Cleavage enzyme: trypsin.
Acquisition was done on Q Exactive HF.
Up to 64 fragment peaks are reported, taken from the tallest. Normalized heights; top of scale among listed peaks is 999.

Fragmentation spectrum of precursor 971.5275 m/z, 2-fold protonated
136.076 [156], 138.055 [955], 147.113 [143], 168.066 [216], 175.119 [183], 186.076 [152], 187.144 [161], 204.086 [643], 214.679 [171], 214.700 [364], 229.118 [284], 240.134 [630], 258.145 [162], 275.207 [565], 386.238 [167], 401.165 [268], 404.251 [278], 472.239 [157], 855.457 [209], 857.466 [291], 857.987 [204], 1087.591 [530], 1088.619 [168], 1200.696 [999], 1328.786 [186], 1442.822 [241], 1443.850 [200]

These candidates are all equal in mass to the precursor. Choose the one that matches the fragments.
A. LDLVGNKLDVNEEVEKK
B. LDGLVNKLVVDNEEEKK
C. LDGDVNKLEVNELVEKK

Candidate C, LDGDVNKLEVNELVEKK.

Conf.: 0.99
Explained peaks: 147.113: y1+ | 229.118: b2+ | 258.145: a3+ | 275.207: y2+ | 386.238: y3-H2O+ | 401.165: b4+ | 404.251: y3+ | 855.457: b8+ | 857.466: y15++ | 1087.591: y9+ | 1200.696: y10+ | 1328.786: y11+ | 1442.822: y12+